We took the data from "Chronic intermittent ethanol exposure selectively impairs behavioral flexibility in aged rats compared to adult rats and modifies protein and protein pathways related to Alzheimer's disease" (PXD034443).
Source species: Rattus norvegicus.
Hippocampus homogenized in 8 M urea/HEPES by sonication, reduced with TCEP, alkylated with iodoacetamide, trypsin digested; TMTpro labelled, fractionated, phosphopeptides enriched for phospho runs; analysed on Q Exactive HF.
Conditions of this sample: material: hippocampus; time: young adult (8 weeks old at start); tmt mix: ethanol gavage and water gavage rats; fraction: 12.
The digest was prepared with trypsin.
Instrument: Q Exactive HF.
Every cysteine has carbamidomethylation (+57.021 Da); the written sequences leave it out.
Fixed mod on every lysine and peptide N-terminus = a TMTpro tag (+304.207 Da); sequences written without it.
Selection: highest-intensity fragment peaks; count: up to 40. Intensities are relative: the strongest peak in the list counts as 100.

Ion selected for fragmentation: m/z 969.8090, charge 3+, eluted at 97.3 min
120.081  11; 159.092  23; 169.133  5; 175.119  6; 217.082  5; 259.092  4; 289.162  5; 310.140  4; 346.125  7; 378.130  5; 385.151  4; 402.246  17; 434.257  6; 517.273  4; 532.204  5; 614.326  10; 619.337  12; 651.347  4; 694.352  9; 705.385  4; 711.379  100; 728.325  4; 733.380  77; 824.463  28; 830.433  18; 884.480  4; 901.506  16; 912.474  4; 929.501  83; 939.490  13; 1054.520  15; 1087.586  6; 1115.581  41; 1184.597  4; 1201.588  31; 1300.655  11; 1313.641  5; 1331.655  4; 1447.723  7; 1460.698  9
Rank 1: EGQNPVWSEEFVFDDLPPDINR
Chance of being right: 99%
Next best: -
PTMs: only the fixed ones
Molecular formula: C125[13C]7H192N30[15N]2O42
Calculated mass: 2906.4047 Da
Error: +0.1 ppm
Cleavages seen: 19 of 21
Source protein: Ras GTPase-activating protein 1 (Rasa1, P50904)
Taxon: Rattus norvegicus
Order not shown by the fragments: G2-Q3, S8-E9
Peak annotations:
ion	m/z
y1 +R	175.119
y2 +N	289.162
y3 +I	402.246
y4 +D	517.273
y5 +P	614.326
y6 +P	711.379
y7 +L	824.463
y8 +D	939.490
y9 +D	1054.520
y10 +F	1201.588
y11 +V	1300.655
y12 +F	1447.723
b1 +E	434.257
b3 +GQ	619.337
b4 +N	733.380
b5 +P	830.433
b6 +V	929.501
b7 +W	1115.581
b9 +SE	1331.655
b10 +E	1460.698
y6-NH3	694.352
b6-NH3	912.474
b8-H2O	1184.597
b9-H2O	1313.641
a4	705.385
a6	901.506
a7	1087.586
int(SE)	217.082
int(EE)	259.092
int(PPD)	310.140
int(SEE)	346.125
int(FDD)	378.130
int(WSEE)	532.204
int(PVWSEE)	728.325
F immonium	120.081
W immonium	159.092